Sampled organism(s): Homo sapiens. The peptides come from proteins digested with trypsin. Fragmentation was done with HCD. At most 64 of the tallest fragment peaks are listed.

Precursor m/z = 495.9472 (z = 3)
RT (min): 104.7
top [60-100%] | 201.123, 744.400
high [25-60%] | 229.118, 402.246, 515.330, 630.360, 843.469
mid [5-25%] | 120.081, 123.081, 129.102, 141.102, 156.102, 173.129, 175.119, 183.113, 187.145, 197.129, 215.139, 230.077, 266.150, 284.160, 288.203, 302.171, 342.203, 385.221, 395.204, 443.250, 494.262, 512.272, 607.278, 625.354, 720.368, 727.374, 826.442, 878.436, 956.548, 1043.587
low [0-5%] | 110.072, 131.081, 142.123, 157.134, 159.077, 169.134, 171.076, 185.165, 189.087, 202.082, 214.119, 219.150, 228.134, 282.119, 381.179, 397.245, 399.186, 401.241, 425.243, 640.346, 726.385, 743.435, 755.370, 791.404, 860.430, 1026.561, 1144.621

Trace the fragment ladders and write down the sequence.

The uncharged mass of the precursor at m/z 495.9472 (3+) is 1484.820 Da.

y ions, from the C-terminus, starting at water plus a proton (19.018):
y1 175.119: +156.101 = R
y2 288.203: +113.084 = L/I
y3 402.246: +114.043 = N
y4 515.330: +113.084 = L/I
y5 630.360: +115.030 = D
y6 744.400: +114.040 = N
y7 843.469: +99.069 = V
y8 956.548: +113.079 = L/I
y9 1043.587: +87.039 = S
Step from the final y ion to the whole peptide (MH+): 442.24 = a gap that this step does not resolve

b series, read from the N-terminus, starting from a proton (1.007):
b2 229.118: +228.111 = possibly D + L/I, or E + V, or M + P
b3 342.203: +113.085 = L/I
b4 443.250: +101.047 = T

These steps get as far as <gap 228.111>LTSLVNDLNLR, leaving the gaps open. L = Leu or Ile.

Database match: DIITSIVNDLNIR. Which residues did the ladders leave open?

228.111: DI, 228.111 by calculation
The whole peptide comes to 1484.820 Da, against 1484.820 measured.

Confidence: 99%
Matched peaks: y1 175.119, y2 288.203, y3 402.246, y4 515.330, y5 630.360, y6 744.400, y7 843.469, y8 956.548, y9 1043.587, b2 229.118, b3 342.203, b4 443.250, y3-NH3 385.221, y6-H2O 726.385, y6-NH3 727.374, y7-NH3 826.442, y9-NH3 1026.561, b4-H2O 425.243, b5-H2O 512.272, b6-H2O 625.354, a2 201.123, internal TS-H2O 171.076, internal IT-CO 187.145, internal TS 189.087, internal IT-H2O 197.129, internal ND-CO 202.082, internal VN 214.119, internal IT 215.139, internal LN 228.134, internal ND 230.077, internal ITS-H2O 284.160, internal ITS 302.171, internal TSIV 401.241